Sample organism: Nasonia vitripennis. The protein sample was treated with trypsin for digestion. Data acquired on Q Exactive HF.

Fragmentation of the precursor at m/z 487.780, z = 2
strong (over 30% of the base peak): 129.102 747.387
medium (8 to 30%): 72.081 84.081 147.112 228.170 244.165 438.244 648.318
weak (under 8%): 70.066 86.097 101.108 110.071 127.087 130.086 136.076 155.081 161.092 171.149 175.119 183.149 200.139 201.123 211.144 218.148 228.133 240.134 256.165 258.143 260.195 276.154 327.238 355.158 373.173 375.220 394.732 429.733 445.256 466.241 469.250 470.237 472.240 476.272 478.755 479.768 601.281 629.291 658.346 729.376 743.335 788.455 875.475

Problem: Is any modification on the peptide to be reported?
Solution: None to report.

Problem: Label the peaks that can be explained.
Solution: 147.112 [y1], 276.154 [y2], 375.220 [y3], 476.272 [y4], 648.318 [y6], 747.387 [y7], 875.475 [y8], 438.244 [y8²⁺], 228.170 [b2], 327.238 [b3], 129.102 [y1-H2O], 130.086 [y1-NH3], 258.143 [y2-H2O], 729.376 [y7-H2O], 429.733 [y8-NH3²⁺], 211.144 [b2-NH3], 201.123 [TV internal], 373.173 [VGDT internal], 72.081 [immonium V], 84.081 [immonium K-NH3], 101.108 [immonium K]

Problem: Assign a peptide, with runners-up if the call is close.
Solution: {"VKVGDTVEK": "near certain"}